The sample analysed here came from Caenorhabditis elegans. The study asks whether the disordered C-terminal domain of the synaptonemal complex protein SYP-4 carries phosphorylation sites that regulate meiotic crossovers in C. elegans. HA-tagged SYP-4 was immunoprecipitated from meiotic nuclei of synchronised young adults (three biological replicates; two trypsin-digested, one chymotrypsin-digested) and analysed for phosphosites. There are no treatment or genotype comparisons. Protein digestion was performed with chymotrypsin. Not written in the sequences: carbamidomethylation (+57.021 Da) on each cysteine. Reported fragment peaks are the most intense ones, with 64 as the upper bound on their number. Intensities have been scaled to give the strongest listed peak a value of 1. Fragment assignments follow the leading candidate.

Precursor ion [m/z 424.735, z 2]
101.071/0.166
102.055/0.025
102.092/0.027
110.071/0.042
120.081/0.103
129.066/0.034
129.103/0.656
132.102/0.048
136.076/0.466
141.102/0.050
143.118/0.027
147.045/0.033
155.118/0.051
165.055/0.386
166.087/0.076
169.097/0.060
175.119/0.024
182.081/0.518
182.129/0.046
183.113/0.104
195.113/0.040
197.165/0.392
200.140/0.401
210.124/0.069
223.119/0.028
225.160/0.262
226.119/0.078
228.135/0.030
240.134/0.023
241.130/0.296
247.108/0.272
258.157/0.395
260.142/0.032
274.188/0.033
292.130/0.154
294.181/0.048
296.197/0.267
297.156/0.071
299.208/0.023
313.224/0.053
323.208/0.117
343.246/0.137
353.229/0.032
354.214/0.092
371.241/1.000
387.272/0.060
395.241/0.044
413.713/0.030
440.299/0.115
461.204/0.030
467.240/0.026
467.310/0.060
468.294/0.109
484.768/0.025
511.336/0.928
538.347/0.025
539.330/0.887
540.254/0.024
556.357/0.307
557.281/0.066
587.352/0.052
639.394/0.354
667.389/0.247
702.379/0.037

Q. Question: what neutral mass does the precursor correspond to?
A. The calculation (m/z − 1.00728) × 2 returns 847.455 Da.

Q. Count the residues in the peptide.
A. Peptide length = 7 residues.

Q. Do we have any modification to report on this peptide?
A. No, there is none to report.

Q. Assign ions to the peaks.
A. 371.241 (b3), 511.336 (a5), 539.330 (b5), 182.081 (y1), 136.076 (immonium Y), 258.157 (b2), 639.394 (a6), 241.130 (b2-NH3), 667.389 (b6), 101.071 (immonium Q), 292.130 (y2-H2O), 343.246 (a3), 440.299 (a4), 468.294 (b4), 354.214 (b3-NH3), 297.156 (int PAQ), 353.229 (b3-H2O), 461.204 (y4-NH3)

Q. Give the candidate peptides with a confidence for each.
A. TRLPAQY (99%)

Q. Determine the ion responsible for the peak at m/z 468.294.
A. The ion at m/z 468.294 is b4, corresponding to the first 4 residues (TRLP), charge 1+.

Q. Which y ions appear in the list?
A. y1.

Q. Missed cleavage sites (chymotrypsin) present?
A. There are none.